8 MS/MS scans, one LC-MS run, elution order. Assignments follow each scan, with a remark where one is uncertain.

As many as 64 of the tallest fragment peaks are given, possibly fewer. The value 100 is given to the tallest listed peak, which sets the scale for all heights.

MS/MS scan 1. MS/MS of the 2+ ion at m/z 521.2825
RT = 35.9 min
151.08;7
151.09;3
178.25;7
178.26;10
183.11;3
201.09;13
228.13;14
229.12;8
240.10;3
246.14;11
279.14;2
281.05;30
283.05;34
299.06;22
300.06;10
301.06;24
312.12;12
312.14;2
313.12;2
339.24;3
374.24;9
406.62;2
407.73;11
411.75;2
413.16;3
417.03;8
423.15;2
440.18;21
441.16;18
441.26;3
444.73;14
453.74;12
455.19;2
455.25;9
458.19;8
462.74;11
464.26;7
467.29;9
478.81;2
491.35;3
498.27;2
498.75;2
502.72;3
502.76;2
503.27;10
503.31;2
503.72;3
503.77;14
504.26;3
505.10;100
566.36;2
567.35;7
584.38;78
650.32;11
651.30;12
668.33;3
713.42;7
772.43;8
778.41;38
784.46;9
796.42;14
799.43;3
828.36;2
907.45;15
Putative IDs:
- QEAEPLKQV	98%
Fragment ions:
  201.09 internal-EA
  228.13 y2-H2O
  229.12 y2-NH3
  240.10 b2-H2O
  246.14 y2
  312.12 b3-NH3
  339.24 internal-PLK
  374.24 y3
  440.18 b4-H2O
  441.16 b4-NH3
  453.74 b8-H2O++
  458.19 b4
  462.74 b8++
  467.29 internal-PLKQ
  567.35 y5-NH3
  584.38 y5
  650.32 b6-H2O
  651.30 b6-NH3
  668.33 b6
  713.42 y6
  778.41 b7-H2O
  784.46 y7
  796.42 b7
  907.45 b8-NH3

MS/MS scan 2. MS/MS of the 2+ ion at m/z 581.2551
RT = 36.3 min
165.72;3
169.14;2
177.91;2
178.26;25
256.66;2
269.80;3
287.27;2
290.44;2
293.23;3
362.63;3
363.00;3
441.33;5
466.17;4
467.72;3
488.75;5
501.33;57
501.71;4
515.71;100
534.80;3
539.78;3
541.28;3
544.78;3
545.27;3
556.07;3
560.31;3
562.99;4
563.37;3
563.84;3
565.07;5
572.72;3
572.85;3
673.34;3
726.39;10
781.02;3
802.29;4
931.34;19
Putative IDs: no reliable match

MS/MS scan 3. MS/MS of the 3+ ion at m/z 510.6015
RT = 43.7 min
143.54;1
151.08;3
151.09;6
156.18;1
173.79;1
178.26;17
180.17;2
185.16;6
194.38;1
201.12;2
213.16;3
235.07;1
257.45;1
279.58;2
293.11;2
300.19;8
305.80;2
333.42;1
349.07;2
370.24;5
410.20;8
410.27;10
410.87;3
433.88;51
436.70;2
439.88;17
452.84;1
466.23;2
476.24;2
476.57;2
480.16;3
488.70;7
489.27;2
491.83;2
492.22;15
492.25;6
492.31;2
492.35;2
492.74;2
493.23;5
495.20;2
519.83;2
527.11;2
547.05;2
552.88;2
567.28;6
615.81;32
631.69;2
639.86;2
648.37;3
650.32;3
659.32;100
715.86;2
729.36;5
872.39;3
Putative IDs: unassigned

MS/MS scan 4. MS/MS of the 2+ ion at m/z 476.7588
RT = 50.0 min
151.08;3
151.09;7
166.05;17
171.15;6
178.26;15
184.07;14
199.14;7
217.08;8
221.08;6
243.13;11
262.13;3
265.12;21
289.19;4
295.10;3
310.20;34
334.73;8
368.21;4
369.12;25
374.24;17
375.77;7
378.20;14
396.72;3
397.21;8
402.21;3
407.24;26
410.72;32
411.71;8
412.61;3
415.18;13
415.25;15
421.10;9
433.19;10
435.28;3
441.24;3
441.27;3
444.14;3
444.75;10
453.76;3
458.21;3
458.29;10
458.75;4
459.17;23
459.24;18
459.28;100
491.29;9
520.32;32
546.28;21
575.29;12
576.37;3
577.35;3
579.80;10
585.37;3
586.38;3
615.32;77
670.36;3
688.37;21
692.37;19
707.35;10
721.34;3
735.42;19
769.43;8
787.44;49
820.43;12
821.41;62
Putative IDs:
- VHAVIGDEL	95%
Fragment ions:
  243.13 y2-H2O
  402.21 b8-H2O++
  407.24 b4
  415.18 y4-H2O
  433.19 y4
  520.32 b5
  546.28 y5
  577.35 b6
  692.37 b7
  821.41 b8

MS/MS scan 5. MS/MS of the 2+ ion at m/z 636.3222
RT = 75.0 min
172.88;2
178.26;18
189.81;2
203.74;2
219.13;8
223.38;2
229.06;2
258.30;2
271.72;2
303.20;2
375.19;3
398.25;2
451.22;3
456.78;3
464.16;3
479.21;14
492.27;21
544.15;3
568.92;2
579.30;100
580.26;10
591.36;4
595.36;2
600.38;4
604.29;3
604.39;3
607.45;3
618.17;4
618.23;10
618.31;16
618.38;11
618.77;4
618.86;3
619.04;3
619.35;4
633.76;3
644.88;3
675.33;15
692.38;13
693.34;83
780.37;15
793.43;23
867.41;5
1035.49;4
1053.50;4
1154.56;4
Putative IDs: no peptide assigned

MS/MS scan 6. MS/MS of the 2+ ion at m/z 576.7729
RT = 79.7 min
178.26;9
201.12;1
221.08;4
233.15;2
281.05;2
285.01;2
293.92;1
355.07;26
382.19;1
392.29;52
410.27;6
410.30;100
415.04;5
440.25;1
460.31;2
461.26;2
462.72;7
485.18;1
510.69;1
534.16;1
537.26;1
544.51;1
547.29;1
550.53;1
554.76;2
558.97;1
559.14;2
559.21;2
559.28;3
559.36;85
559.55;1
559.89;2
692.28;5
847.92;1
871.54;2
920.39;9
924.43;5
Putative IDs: unknown

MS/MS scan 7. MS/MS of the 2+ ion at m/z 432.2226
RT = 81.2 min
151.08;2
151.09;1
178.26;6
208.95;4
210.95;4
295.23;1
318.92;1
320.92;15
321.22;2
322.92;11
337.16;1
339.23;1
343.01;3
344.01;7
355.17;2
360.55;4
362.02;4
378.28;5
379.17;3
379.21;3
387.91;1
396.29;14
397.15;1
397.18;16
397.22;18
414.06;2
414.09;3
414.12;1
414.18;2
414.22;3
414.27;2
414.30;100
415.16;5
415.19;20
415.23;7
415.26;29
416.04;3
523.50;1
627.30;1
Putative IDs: none found

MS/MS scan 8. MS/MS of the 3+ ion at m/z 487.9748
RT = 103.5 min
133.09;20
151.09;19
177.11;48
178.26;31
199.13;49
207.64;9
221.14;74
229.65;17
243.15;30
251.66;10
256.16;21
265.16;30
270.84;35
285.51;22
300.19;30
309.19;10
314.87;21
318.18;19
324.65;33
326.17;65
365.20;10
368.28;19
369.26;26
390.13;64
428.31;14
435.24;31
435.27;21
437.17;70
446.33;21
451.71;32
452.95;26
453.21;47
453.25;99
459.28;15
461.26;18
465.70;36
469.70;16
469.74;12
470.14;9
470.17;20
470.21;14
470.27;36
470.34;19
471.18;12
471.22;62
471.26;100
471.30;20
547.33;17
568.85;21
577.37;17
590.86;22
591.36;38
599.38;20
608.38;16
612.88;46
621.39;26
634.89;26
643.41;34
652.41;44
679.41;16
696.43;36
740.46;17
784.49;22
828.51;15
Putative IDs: unidentified

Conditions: Derived from Homo sapiens. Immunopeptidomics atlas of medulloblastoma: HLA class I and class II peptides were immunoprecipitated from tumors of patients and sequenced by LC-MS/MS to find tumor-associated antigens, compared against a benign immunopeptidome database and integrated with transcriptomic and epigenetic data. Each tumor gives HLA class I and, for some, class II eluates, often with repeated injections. Sample conditions: material: brain tumor tissue; clinical group: medulloblastoma; extract: HLA class I immunoprecipitation (W6/32). There was no protease digestion in this experiment. Precursors were fragmented using CID; instrument: Orbitrap Fusion Lumos.